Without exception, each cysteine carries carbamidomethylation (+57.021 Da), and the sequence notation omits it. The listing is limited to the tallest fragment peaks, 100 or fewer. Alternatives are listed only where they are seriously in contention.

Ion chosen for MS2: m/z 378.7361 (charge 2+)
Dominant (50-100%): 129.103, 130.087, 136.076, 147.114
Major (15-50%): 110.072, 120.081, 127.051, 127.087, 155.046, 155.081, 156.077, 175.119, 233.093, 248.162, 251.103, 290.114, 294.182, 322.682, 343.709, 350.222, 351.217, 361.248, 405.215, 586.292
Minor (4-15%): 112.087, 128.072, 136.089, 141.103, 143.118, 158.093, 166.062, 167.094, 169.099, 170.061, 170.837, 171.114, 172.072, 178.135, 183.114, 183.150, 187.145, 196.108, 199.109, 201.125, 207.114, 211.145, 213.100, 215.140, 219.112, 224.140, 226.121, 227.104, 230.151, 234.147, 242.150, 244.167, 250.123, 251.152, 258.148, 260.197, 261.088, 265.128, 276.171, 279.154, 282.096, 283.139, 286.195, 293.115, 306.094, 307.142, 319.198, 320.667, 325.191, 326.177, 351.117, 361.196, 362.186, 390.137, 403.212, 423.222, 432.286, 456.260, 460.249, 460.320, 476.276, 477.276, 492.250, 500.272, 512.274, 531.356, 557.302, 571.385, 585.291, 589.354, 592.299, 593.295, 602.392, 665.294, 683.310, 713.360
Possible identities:
  GPAVLATK, 99%
Mods: none | Chemical formula: C34H61N9O10 | Monoisotopic mass: 755.4541 Da | Error: +4.6 ppm | Share of listed intensity explained: 31% | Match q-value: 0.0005 | Neutral mass: 755.458 Da | Stretches of unproven order: none
Labelled peaks: 127.087 a2, 129.103 y1-H2O, 130.087 y1-NH3, 147.114 y1, 155.081 b2, 226.121 b3, 230.151 y2-H2O, 248.162 y2, 319.198 y3, 325.191 b4, 350.222 y7(2+), 432.286 y4, 531.356 y5, 602.392 y6

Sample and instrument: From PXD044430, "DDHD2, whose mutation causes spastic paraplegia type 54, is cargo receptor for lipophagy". The sample is from Homo sapiens. Sample conditions: strain: 293T; material: cell lysate; genotype: FLAG-DDHD2 overexpression; treatment: oleic acid; extract: anti-FLAG immunoprecipitation. Digestion of the proteins employed trypsin. Mass spectrometer Orbitrap Fusion Lumos, fragmentation HCD.